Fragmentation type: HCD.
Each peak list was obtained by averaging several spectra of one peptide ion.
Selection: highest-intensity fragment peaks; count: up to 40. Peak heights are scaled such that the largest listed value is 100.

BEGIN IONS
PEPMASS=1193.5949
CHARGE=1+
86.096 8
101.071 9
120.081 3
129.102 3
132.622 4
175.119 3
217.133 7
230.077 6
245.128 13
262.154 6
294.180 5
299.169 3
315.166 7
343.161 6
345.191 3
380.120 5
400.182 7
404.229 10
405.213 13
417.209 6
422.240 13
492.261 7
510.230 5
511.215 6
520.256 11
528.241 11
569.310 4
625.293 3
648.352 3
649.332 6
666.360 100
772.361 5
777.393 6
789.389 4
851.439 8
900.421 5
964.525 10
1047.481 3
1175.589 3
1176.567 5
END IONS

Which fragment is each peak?
86.096 -> immonium L/I | 101.071 -> immonium Q | 120.081 -> immonium F | 129.102 -> y1-H2O | 217.133 -> internal PF-CO | 230.077 -> b3 | 245.128 -> internal PF | 294.180 -> y2 | 299.169 -> internal LGQ | 315.166 -> a4 | 343.161 -> b4 | 400.182 -> b5 | 404.229 -> y3-H2O | 422.240 -> y3 | 510.230 -> b6-H2O | 511.215 -> b6-NH3 | 520.256 -> internal PFQF | 528.241 -> b6 | 569.310 -> y4 | 625.293 -> b7 | 649.332 -> y5-NH3 | 666.360 -> y5 | 772.361 -> b8 | 777.393 -> y6-NH3 | 851.439 -> y7 | 900.421 -> b9 | 964.525 -> y8 | 1047.481 -> b10 | 1175.589 -> p-H2O | 1176.567 -> p-NH3

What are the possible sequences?
GGDLGQPFQFK
Estimated probability: 0.99